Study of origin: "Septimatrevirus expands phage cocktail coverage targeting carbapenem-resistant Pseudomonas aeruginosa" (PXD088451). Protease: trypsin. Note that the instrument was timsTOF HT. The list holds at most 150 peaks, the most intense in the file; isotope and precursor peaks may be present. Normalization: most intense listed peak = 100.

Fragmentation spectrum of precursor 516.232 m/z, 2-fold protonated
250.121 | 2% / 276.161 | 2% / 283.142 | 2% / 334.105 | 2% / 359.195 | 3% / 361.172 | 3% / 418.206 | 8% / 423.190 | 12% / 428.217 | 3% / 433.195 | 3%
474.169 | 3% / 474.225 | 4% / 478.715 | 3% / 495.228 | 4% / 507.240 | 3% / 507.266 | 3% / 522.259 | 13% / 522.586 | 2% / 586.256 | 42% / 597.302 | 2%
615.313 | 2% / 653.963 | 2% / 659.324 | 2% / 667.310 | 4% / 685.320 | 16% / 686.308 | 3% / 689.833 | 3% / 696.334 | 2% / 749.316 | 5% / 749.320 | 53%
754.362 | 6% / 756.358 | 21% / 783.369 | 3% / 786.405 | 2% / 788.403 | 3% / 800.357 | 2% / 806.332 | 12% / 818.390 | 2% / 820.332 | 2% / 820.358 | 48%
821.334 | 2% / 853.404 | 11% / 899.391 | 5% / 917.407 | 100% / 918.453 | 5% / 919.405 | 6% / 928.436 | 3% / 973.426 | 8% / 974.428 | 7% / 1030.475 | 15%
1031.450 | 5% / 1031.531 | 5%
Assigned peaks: [(276.16, "y2 +EK"), (423.19, "y3 +M[Oxidation]"), (586.26, "y4 +Y"), (749.32, "y5 +Y"), (820.36, "y6 +A"), (917.41, "y7 +P"), (283.14, "b4"), (359.20, "y3-CH4SO"), (522.26, "y4-CH4SO"), (685.32, "y5-CH4SO"), (756.36, "y6-CH4SO"), (899.39, "y7-H2O"), (478.72, "y8-H2O++"), (1031.45, "p"), (474.17, "internal-YYM[Oxidation]"), (495.23, "internal-PAYY")]
Candidate peptides:
* GGPAYYM[Oxidation]EK, probability 99%
Modifications: oxidation on M7
Elemental formula: C46H66N10O15S
Backbone bonds with an ion: 6 of 8
Neutral mass: 1030.449 Da
Residues whose order the peaks leave open: E8-K9